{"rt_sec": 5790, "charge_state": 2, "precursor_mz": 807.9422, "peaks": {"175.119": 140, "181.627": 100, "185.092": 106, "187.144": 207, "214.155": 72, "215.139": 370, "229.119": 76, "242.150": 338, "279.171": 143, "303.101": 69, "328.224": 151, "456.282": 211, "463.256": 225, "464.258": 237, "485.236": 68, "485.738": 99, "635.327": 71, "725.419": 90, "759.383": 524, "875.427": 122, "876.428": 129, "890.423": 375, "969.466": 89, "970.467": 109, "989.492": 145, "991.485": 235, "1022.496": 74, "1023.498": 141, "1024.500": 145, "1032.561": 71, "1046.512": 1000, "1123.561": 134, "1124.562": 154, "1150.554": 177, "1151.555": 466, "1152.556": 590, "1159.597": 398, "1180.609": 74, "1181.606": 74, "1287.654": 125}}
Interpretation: TLLQIGVMPMLNER (prob. 99%)
Modified residues: none | Molecular formula: C70H123N19O20S2 | Calculated monoisotopic mass: 1613.8633 Da | Mass error: +4.0 ppm | Explained intensity: 51% | Residues the ladder does not order: T1-L2, P9-E13
Matched peaks: y1 +R (175.119); y6 (759.383); y7 +M (890.423); y8 +V (989.492); y9 +G (1046.512); y10 +I (1159.597); y11 +Q (1287.654); b2 +TL (215.139); b3 +L (328.224); b4 +Q (456.282); y11-H2O(2+) (635.327); a2 (187.144); int(LQ-CO) (214.155); int(LQ) (242.150)

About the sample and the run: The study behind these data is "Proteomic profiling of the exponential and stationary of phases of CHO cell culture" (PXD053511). Species: Cricetulus griseus. Sample conditions: strain: CHO-K1GS (non-antibody producing); material: cell pellet; medium: CD FortiCHO with 4 mM L-glutamine; treatment: cycloheximide before harvest; dose: 100 µg/ml for 5 min; time: 96 h (exponential phase). The peptides come from proteins digested with trypsin. The fragmentation method was HCD, and the measurements were made on Orbitrap Eclipse.